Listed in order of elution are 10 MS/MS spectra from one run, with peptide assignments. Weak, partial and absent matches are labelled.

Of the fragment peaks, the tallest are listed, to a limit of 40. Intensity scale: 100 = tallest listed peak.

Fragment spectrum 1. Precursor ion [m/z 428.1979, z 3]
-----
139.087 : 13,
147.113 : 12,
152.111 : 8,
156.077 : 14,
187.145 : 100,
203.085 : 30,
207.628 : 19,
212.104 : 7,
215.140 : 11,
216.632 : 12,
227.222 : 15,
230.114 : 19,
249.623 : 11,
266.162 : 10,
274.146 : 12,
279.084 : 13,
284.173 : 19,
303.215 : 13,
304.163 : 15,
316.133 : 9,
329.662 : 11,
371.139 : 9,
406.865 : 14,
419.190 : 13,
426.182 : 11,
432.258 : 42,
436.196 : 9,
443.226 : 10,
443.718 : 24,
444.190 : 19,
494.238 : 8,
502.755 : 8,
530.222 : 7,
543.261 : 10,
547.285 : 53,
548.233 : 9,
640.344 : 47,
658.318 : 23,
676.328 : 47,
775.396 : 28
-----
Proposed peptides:
1) M[Oxidation]MTQVEDERK: 60%
2) MM[Oxidation]TQVEDERK: 40%
Too few site-determining ions to place the modification firmly.
Protein: Myosin-11a isoform X1 (myh11a, A0A8M9QFE6) | Protein positions: 1861-1870 | Organism: Danio rerio
Annotated peaks for the first candidate:
-----
139.087 : 13 = ?,
147.113 : 12 = y1+,
152.111 : 8 = y2++,
156.077 : 14 = ?,
187.145 : 100 = ?,
203.085 : 30 = ?,
207.628 : 19 = y3-H2O++,
212.104 : 7 = int. TQ-H2O,
215.140 : 11 = ?,
216.632 : 12 = y3++,
227.222 : 15 = ?,
230.114 : 19 = int. TQ,
249.623 : 11 = ?,
266.162 : 10 = ?,
274.146 : 12 = y4++,
279.084 : 13 = b2+,
284.173 : 19 = ?,
303.215 : 13 = y2+,
304.163 : 15 = ?,
316.133 : 9 = b3-CH4SO+,
329.662 : 11 = y5-H2O++,
371.139 : 9 = ?,
406.865 : 14 = prec-CH4SO+++,
419.190 : 13 = ?,
426.182 : 11 = ?,
432.258 : 42 = y3+,
436.196 : 9 = ?,
443.226 : 10 = y7-H2O++,
443.718 : 24 = y7-NH3++,
444.190 : 19 = b4-CH4SO+,
494.238 : 8 = y8-NH3++,
502.755 : 8 = y8++,
530.222 : 7 = int. EDER,
543.261 : 10 = b5-CH4SO+,
547.285 : 53 = y4+,
548.233 : 9 = ?,
640.344 : 47 = ?,
658.318 : 23 = y5-H2O+,
676.328 : 47 = y5+,
775.396 : 28 = y6+
-----

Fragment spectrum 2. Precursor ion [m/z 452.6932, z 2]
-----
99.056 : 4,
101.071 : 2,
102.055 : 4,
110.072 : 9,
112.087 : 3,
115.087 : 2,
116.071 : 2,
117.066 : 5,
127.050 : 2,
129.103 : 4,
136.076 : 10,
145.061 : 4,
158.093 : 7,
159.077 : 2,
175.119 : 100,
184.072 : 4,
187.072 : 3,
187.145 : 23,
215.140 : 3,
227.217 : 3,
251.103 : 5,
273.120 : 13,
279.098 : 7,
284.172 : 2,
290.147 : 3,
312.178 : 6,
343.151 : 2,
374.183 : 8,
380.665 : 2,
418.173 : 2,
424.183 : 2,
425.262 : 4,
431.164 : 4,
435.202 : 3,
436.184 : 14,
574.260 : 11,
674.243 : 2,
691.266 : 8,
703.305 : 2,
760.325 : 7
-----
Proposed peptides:
1) GSGEC[+45.9877]IHR: 90%
Protein: Very low-density lipoprotein receptor (vldlr, A0A8M2B1M8) | Protein positions: 243-250 | Organism: Danio rerio
Annotated peaks:
-----
99.056 : 4 = ?,
101.071 : 2 = ?,
102.055 : 4 = immonium E,
110.072 : 9 = immonium H,
112.087 : 3 = immonium R-NH3,
115.087 : 2 = ?,
116.071 : 2 = ?,
117.066 : 5 = a2+,
127.050 : 2 = b2-H2O+,
129.103 : 4 = ?,
136.076 : 10 = ?,
145.061 : 4 = b2+,
158.093 : 7 = y1-NH3+,
159.077 : 2 = int. GE-CO,
175.119 : 100 = y1+,
184.072 : 4 = b3-H2O+,
187.072 : 3 = int. GE,
187.145 : 23 = ?,
215.140 : 3 = ?,
227.217 : 3 = ?,
251.103 : 5 = ?,
273.120 : 13 = ?,
279.098 : 7 = ?,
284.172 : 2 = ?,
290.147 : 3 = ?,
312.178 : 6 = y2+,
343.151 : 2 = y5-H2O++,
374.183 : 8 = ?,
380.665 : 2 = y6++,
418.173 : 2 = ?,
424.183 : 2 = y7++,
425.262 : 4 = y3+,
431.164 : 4 = ?,
435.202 : 3 = ?,
436.184 : 14 = ?,
574.260 : 11 = y4+,
674.243 : 2 = ?,
691.266 : 8 = ?,
703.305 : 2 = y5+,
760.325 : 7 = y6+
-----

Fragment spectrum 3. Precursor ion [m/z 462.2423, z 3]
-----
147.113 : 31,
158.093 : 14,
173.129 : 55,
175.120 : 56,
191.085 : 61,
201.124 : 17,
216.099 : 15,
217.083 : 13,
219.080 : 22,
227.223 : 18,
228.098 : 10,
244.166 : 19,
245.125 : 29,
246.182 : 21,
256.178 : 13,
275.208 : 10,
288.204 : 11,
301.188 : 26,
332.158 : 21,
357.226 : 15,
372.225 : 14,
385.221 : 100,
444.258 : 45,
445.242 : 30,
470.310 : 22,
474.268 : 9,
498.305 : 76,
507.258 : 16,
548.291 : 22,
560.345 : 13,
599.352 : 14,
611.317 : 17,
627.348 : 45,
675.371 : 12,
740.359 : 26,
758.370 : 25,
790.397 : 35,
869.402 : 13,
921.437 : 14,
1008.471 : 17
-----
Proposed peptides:
1) RVELEESST[Dehydrated]AGPK: 45%
2) RVELEESS[Dehydrated]TAGPK: 20%
3) RVELEES[Dehydrated]STAGPK: 20%
Too few site-determining ions to place the modification firmly.
Protein: Lamin-B2 (lmnb2, B3DFN3) | Protein positions: 415-427 | Organism: Danio rerio
Annotated peaks for the first candidate:
-----
147.113 : 31 = y1+,
158.093 : 14 = ?,
173.129 : 55 = ?,
175.120 : 56 = ?,
191.085 : 61 = ?,
201.124 : 17 = ?,
216.099 : 15 = ?,
217.083 : 13 = int. ES,
219.080 : 22 = ?,
227.223 : 18 = ?,
228.098 : 10 = ?,
244.166 : 19 = y2+,
245.125 : 29 = ?,
246.182 : 21 = ?,
256.178 : 13 = b2+,
275.208 : 10 = ?,
288.204 : 11 = ?,
301.188 : 26 = y3+,
332.158 : 21 = ?,
357.226 : 15 = a3+,
372.225 : 14 = y4+,
385.221 : 100 = b3+,
444.258 : 45 = ?,
445.242 : 30 = ?,
470.310 : 22 = a4+,
474.268 : 9 = ?,
498.305 : 76 = b4+,
507.258 : 16 = ?,
548.291 : 22 = ?,
560.345 : 13 = ?,
599.352 : 14 = a5+,
611.317 : 17 = y7-H2O+,
627.348 : 45 = b5+,
675.371 : 12 = ?,
740.359 : 26 = y8-H2O+,
758.370 : 25 = y8+,
790.397 : 35 = ?,
869.402 : 13 = y9-H2O+,
921.437 : 14 = ?,
1008.471 : 17 = ?
-----

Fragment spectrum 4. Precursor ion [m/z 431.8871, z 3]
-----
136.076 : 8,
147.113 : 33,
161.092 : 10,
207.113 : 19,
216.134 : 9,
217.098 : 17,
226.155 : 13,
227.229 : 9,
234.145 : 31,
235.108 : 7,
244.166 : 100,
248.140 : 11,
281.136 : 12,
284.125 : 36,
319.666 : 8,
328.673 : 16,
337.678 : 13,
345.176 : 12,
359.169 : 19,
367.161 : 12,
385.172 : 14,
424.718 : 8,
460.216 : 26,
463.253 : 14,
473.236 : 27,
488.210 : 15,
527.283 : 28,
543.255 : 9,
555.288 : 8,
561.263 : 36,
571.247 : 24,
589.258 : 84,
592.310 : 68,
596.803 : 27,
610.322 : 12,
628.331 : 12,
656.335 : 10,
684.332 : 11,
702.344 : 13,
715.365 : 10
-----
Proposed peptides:
1) TSRDEIFT[Dehydrated]QSK: 40%
2) TSRDE[Dehydrated]IFTQSK: 5%
Too few site-determining ions to place the modification firmly.
Annotated peaks for the first candidate:
-----
136.076 : 8 = ?,
147.113 : 33 = y1+,
161.092 : 10 = a2+,
207.113 : 19 = ?,
216.134 : 9 = y2-H2O+,
217.098 : 17 = ?,
226.155 : 13 = ?,
227.229 : 9 = ?,
234.145 : 31 = y2+,
235.108 : 7 = ?,
244.166 : 100 = ?,
248.140 : 11 = ?,
281.136 : 12 = ?,
284.125 : 36 = ?,
319.666 : 8 = ?,
328.673 : 16 = ?,
337.678 : 13 = ?,
345.176 : 12 = y3-NH3+,
359.169 : 19 = int. SRD,
367.161 : 12 = ?,
385.172 : 14 = ?,
424.718 : 8 = ?,
460.216 : 26 = b4+,
463.253 : 14 = ?,
473.236 : 27 = ?,
488.210 : 15 = int. SRDE,
527.283 : 28 = ?,
543.255 : 9 = ?,
555.288 : 8 = ?,
561.263 : 36 = a5+,
571.247 : 24 = b5-H2O+,
589.258 : 84 = b5+,
592.310 : 68 = y5+,
596.803 : 27 = y10++,
610.322 : 12 = ?,
628.331 : 12 = ?,
656.335 : 10 = ?,
684.332 : 11 = b6-H2O+,
702.344 : 13 = b6+,
715.365 : 10 = ?
-----

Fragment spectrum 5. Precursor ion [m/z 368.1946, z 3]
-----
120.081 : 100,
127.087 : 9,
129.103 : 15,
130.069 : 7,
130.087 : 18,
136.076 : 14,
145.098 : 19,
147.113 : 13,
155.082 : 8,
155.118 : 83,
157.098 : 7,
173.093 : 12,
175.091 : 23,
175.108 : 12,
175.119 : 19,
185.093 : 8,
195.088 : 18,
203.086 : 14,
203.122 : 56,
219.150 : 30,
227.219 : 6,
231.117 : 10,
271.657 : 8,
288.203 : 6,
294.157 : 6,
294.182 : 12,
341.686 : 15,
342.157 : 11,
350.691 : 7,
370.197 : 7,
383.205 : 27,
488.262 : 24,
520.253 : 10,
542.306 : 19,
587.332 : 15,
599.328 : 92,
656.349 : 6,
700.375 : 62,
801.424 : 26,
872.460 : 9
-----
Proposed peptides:
1) VMATTGGT[Dehydrated]NLR: 85%
Modifications: dehydration on T8 | Monoisotopic mass: 1101.5601 Da | Mass error: +1.7 ppm | Backbone bonds with an ion: 7 of 10
Annotated peaks:
-----
120.081 : 100 = ?,
127.087 : 9 = ?,
129.103 : 15 = ?,
130.069 : 7 = ?,
130.087 : 18 = ?,
136.076 : 14 = ?,
145.098 : 19 = ?,
147.113 : 13 = ?,
155.082 : 8 = ?,
155.118 : 83 = ?,
157.098 : 7 = ?,
173.093 : 12 = ?,
175.091 : 23 = ?,
175.108 : 12 = ?,
175.119 : 19 = y1+,
185.093 : 8 = ?,
195.088 : 18 = ?,
203.086 : 14 = ?,
203.122 : 56 = a2+,
219.150 : 30 = ?,
227.219 : 6 = ?,
231.117 : 10 = b2+,
271.657 : 8 = y5++,
288.203 : 6 = y2+,
294.157 : 6 = ?,
294.182 : 12 = ?,
341.686 : 15 = y7-H2O++,
342.157 : 11 = ?,
350.691 : 7 = y7++,
370.197 : 7 = ?,
383.205 : 27 = ?,
488.262 : 24 = ?,
520.253 : 10 = ?,
542.306 : 19 = y5+,
587.332 : 15 = ?,
599.328 : 92 = y6+,
656.349 : 6 = ?,
700.375 : 62 = y7+,
801.424 : 26 = y8+,
872.460 : 9 = y9+
-----

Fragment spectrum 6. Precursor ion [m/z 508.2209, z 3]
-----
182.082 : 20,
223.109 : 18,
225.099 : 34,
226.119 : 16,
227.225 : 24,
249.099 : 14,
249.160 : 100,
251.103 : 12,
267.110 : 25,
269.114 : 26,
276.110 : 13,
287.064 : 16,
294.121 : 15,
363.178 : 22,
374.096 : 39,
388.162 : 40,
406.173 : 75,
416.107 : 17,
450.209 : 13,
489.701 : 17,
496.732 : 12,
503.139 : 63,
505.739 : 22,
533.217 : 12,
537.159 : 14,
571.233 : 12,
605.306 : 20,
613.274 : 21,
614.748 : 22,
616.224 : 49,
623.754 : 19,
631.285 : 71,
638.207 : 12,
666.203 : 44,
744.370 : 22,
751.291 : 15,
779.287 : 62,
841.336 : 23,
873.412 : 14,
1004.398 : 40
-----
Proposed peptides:
1) LYSC[+45.9877]HELPQHSY: 90%
Annotated peaks:
-----
182.082 : 20 = y1+,
223.109 : 18 = ?,
225.099 : 34 = int. HS,
226.119 : 16 = int. PQ,
227.225 : 24 = ?,
249.099 : 14 = int. HE-H2O,
249.160 : 100 = a2+,
251.103 : 12 = y2-H2O+,
267.110 : 25 = int. HE,
269.114 : 26 = y2+,
276.110 : 13 = ?,
287.064 : 16 = int. C[+45.9877]H,
294.121 : 15 = ?,
363.178 : 22 = int. PQH,
374.096 : 39 = int. SC[+45.9877]H,
388.162 : 40 = y3-H2O+,
406.173 : 75 = y3+,
416.107 : 17 = int. C[+45.9877]HE,
450.209 : 13 = int. PQHS,
489.701 : 17 = ?,
496.732 : 12 = y8-H2O++,
503.139 : 63 = int. SC[+45.9877]HE,
505.739 : 22 = y8++,
533.217 : 12 = ?,
537.159 : 14 = int. YSC[+45.9877]H,
571.233 : 12 = y9-H2O++,
605.306 : 20 = ?,
613.274 : 21 = y5-H2O+,
614.748 : 22 = y10-H2O++,
616.224 : 49 = ?,
623.754 : 19 = y10++,
631.285 : 71 = y5+,
638.207 : 12 = ?,
666.203 : 44 = ?,
744.370 : 22 = y6+,
751.291 : 15 = a6+,
779.287 : 62 = b6+,
841.336 : 23 = ?,
873.412 : 14 = y7+,
1004.398 : 40 = ?
-----

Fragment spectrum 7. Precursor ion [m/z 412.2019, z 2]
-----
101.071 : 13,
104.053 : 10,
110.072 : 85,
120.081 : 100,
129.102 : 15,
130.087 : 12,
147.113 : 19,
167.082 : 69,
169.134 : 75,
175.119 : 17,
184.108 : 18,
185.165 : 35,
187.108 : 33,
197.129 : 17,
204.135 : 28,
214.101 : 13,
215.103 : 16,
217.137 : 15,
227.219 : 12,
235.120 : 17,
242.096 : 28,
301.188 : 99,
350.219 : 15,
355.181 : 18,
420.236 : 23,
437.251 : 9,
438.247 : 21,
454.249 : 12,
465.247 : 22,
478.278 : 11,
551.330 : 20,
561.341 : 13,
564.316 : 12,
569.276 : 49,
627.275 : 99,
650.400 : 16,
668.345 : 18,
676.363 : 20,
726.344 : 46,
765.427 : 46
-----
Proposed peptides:
1) PVC[+45.9877]FVGR: 75%
Annotated peaks:
-----
101.071 : 13 = ?,
104.053 : 10 = ?,
110.072 : 85 = ?,
120.081 : 100 = immonium F,
129.102 : 15 = ?,
130.087 : 12 = ?,
147.113 : 19 = ?,
167.082 : 69 = ?,
169.134 : 75 = a2+,
175.119 : 17 = y1+,
184.108 : 18 = ?,
185.165 : 35 = ?,
187.108 : 33 = ?,
197.129 : 17 = b2+,
204.135 : 28 = ?,
214.101 : 13 = ?,
215.103 : 16 = ?,
217.137 : 15 = ?,
227.219 : 12 = ?,
235.120 : 17 = ?,
242.096 : 28 = ?,
301.188 : 99 = ?,
350.219 : 15 = ?,
355.181 : 18 = ?,
420.236 : 23 = ?,
437.251 : 9 = ?,
438.247 : 21 = ?,
454.249 : 12 = ?,
465.247 : 22 = ?,
478.278 : 11 = y4+,
551.330 : 20 = ?,
561.341 : 13 = ?,
564.316 : 12 = ?,
569.276 : 49 = ?,
627.275 : 99 = y5+,
650.400 : 16 = ?,
668.345 : 18 = ?,
676.363 : 20 = ?,
726.344 : 46 = y6+,
765.427 : 46 = ?
-----

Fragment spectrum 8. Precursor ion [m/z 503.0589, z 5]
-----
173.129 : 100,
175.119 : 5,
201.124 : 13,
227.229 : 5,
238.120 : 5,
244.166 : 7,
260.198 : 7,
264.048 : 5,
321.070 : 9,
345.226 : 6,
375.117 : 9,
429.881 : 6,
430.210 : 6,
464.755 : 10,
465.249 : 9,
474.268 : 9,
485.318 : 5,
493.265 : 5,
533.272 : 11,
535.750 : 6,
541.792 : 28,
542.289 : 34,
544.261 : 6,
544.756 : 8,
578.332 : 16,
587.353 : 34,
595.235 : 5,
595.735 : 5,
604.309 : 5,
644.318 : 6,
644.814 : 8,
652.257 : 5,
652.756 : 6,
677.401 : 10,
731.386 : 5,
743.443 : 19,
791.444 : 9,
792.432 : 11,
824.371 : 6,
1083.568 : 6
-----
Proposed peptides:
1) SIEMHHQGLQ[Ammonia-loss]TALPGHNVGFNIK: 20%
2) SIEMHHQ[Ammonia-loss]GLQTALPGHNVGFNIK: 20%
Too few site-determining ions to place the modification firmly.
Annotated peaks for the first candidate:
-----
173.129 : 100 = a2+,
175.119 : 5 = ?,
201.124 : 13 = b2+,
227.229 : 5 = ?,
238.120 : 5 = ?,
244.166 : 7 = ?,
260.198 : 7 = y2+,
264.048 : 5 = ?,
321.070 : 9 = ?,
345.226 : 6 = ?,
375.117 : 9 = ?,
429.881 : 6 = ?,
430.210 : 6 = ?,
464.755 : 10 = y8++,
465.249 : 9 = ?,
474.268 : 9 = ?,
485.318 : 5 = ?,
493.265 : 5 = y9++,
533.272 : 11 = ?,
535.750 : 6 = ?,
541.792 : 28 = y10++,
542.289 : 34 = ?,
544.261 : 6 = ?,
544.756 : 8 = ?,
578.332 : 16 = y5+,
587.353 : 34 = ?,
595.235 : 5 = ?,
595.735 : 5 = ?,
604.309 : 5 = ?,
644.318 : 6 = ?,
644.814 : 8 = ?,
652.257 : 5 = ?,
652.756 : 6 = ?,
677.401 : 10 = y6+,
731.386 : 5 = y14-NH3++,
743.443 : 19 = ?,
791.444 : 9 = y7+,
792.432 : 11 = ?,
824.371 : 6 = ?,
1083.568 : 6 = ?
-----

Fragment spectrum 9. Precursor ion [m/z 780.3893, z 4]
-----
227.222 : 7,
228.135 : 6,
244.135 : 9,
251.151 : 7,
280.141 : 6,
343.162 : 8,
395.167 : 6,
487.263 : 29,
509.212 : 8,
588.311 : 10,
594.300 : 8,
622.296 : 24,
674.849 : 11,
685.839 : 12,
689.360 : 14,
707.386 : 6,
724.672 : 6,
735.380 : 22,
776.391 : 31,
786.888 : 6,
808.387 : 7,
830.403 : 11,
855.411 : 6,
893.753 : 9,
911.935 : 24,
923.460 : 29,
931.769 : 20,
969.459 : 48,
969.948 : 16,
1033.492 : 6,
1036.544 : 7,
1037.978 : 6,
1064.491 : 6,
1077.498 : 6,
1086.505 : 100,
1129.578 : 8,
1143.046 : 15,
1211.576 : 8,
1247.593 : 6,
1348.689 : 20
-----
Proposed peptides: no peptide assigned

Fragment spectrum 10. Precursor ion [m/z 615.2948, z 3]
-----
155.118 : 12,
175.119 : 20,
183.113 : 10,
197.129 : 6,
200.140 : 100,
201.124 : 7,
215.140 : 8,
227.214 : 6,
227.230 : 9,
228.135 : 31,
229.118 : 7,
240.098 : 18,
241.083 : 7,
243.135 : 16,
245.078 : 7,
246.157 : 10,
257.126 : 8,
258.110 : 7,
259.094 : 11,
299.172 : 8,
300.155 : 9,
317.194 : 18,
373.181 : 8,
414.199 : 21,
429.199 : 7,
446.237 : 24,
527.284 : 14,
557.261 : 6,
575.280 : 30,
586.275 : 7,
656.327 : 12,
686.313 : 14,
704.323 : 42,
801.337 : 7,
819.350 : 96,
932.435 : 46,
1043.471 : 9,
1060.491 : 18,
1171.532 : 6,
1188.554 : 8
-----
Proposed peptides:
1) NIADLEQQLDEEEAAR: 99%
Modifications: none | Monoisotopic mass: 1842.8595 Da | Mass error: +1.6 ppm | Backbone bonds with an ion: 14 of 15 | Protein: Myosin-9 isoform X1 (myh9b, A0AC58J082) | Protein positions: 947-962 | Organism: Danio rerio
Annotated peaks:
-----
155.118 : 12 = ?,
175.119 : 20 = y1+,
183.113 : 10 = ?,
197.129 : 6 = ?,
200.140 : 100 = a2+,
201.124 : 7 = int. DL-CO,
215.140 : 8 = int. LE-CO,
227.214 : 6 = ?,
227.230 : 9 = ?,
228.135 : 31 = b2+,
229.118 : 7 = int. DL,
240.098 : 18 = int. EQ-H2O,
241.083 : 7 = int. EE-H2O,
243.135 : 16 = int. LE,
245.078 : 7 = int. DE,
246.157 : 10 = y2+,
257.126 : 8 = int. QQ,
258.110 : 7 = int. EQ,
259.094 : 11 = int. EE,
299.172 : 8 = b3+,
300.155 : 9 = int. IAD,
317.194 : 18 = y3+,
373.181 : 8 = ?,
414.199 : 21 = b4+,
429.199 : 7 = int. ADLE,
446.237 : 24 = y4+,
527.284 : 14 = b5+,
557.261 : 6 = ?,
575.280 : 30 = y5+,
586.275 : 7 = ?,
656.327 : 12 = b6+,
686.313 : 14 = y6-H2O+,
704.323 : 42 = y6+,
801.337 : 7 = y7-H2O+,
819.350 : 96 = y7+,
932.435 : 46 = y8+,
1043.471 : 9 = y9-NH3+,
1060.491 : 18 = y9+,
1171.532 : 6 = y10-NH3+,
1188.554 : 8 = y10+
-----

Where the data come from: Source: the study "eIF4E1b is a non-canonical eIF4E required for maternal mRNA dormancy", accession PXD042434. Taxon: Danio rerio. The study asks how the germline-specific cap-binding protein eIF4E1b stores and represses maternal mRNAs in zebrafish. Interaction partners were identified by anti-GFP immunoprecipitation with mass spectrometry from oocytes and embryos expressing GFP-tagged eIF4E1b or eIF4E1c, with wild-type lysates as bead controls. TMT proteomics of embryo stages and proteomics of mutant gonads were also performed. Peptides were produced with trypsin as the protease. These are HCD spectra.